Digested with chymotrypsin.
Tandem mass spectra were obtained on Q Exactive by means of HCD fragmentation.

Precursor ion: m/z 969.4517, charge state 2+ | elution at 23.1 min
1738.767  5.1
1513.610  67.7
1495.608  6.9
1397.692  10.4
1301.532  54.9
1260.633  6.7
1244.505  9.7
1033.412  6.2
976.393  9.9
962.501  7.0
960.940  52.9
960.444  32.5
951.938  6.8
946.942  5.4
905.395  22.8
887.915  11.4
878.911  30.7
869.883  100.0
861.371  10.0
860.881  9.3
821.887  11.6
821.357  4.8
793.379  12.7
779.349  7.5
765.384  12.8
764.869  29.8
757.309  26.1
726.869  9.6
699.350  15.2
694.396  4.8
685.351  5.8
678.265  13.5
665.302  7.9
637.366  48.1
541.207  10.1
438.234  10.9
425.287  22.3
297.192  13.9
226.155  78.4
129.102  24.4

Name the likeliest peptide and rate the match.
KAPKPDGPGGGPGGSHMGGNY (prob. 99%)

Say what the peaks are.
226.155 → int. PK
297.192 → b3
425.287 → b4
438.234 → int. PKPD
541.207 → y5
637.366 → b6
678.265 → y6
699.350 → b16(2+)
757.309 → y17(2+)
764.869 → b17(2+)
793.379 → b18(2+)
821.357 → y18(2+)
821.887 → b19(2+)
860.881 → y19-H2O(2+)
861.371 → y19-NH3(2+)
869.883 → y19(2+)
878.911 → b20(2+)
905.395 → y20(2+)
960.444 → prec-H2O(2+)
960.940 → prec-NH3(2+)
962.501 → b11
976.393 → y10
1033.412 → y11
1244.505 → y14
1260.633 → b15
1301.532 → y15
1397.692 → b16
1495.608 → y17-H2O
1513.610 → y17
1738.767 → y19